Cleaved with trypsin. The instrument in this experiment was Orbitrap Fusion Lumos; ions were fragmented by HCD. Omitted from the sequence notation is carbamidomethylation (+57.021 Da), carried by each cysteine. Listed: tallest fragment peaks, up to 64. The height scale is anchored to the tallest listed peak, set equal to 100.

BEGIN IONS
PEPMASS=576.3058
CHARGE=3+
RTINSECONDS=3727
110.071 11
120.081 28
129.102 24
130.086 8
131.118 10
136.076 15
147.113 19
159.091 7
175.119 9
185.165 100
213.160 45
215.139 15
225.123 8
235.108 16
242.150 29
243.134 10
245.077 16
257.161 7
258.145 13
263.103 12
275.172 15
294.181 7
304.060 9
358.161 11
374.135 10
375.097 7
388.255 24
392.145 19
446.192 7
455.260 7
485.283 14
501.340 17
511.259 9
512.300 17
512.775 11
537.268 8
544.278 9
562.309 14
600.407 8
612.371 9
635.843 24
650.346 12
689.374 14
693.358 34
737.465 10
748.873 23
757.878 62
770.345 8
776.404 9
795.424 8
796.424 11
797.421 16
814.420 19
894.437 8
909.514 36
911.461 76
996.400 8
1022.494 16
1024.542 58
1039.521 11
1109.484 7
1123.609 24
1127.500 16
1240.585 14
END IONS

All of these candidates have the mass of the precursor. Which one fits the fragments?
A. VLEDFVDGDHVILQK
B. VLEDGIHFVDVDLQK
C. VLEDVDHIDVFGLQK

A = VLEDFVDGDHVILQK. Looking at matched b and y ions, we get 18 for A, 9 for B and 8 for C.

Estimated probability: 0.99
Matched peaks:
imm(H): 110.07
imm(F): 120.08
y1-18: 129.10
y1-17: 130.09
y1: 147.11
a2: 185.17
b2: 213.16
internal LE-28: 215.14
internal LE-18: 225.12
internal DF-28: 235.11
internal LQ: 242.15
internal LE: 243.13
internal ED: 245.08
y2-18: 257.16
y2-17: 258.15
internal DF: 263.10
y2: 275.17
internal LED: 358.16
internal EDF-18: 374.14
y3: 388.26
internal EDF: 392.15
y8^2+: 455.26
y4: 501.34
y9^2+: 512.78
y10^2+: 562.31
y5: 600.41
y11^2+: 635.84
y12^2+: 693.36
y6: 737.47
y13-18^2+: 748.87
y13^2+: 757.88
y14^2+: 814.42
y8: 909.51
y9: 1024.54
b10-18: 1109.48
y10: 1123.61
b10: 1127.50